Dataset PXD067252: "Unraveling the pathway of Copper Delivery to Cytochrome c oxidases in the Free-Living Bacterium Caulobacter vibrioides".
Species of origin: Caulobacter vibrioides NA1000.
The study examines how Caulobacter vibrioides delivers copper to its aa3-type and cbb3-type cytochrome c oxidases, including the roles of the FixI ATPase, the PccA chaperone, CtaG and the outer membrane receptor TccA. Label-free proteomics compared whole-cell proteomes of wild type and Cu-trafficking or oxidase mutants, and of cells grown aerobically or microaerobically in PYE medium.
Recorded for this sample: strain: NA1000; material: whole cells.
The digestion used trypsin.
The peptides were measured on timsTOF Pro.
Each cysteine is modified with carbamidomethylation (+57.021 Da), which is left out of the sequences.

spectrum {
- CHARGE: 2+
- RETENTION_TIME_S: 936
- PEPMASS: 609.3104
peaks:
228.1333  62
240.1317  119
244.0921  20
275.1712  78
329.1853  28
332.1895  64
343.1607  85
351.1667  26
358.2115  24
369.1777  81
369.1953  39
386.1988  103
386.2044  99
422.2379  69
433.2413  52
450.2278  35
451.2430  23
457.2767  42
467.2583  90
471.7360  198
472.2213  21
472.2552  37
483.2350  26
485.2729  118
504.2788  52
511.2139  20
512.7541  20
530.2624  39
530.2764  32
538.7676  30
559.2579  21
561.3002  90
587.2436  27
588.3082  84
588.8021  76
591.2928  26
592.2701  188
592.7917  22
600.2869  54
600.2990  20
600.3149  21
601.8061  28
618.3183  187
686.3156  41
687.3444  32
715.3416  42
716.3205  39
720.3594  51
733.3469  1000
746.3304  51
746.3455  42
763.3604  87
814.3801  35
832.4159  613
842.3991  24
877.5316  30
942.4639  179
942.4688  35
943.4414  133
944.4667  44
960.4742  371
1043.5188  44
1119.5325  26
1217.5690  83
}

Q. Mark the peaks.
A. y2 = 275.17, y3 = 332.19, y4 = 433.24, y5 = 504.28, y6 = 561.30, y7 = 618.32, y8 = 733.35, y9 = 832.42, y10 = 960.47, y11(2+) = 530.28, b4 = 386.20, b5 = 485.27, b6 = 600.30, b11 = 943.44, y7-H2O = 600.31, y8-H2O = 715.34, y8-NH3 = 716.32, y10-H2O = 942.46, y10-H2O(2+) = 471.74, y10-NH3(2+) = 472.22, b3-H2O = 240.13, b4-NH3 = 369.18, b5-H2O = 467.26, a4 = 358.21, a5 = 457.28, internal VQ = 228.13, internal QVN(deam) = 343.16

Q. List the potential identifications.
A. GTVQVN(deam)GGATGQK (confidence 99%)

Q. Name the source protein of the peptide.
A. Alpha2 macroglobulin domain-containing extracellular protein (CCNA_03686, A0A0H3CDR9), residues 276 to 288.

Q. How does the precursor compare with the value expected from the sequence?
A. A theoretical m/z of 609.3097 puts the error at +1.2 ppm.

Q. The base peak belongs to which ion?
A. Peak at m/z 733.3469, assigned y8: the last 8 residues (NGGATGQK), charge 1+.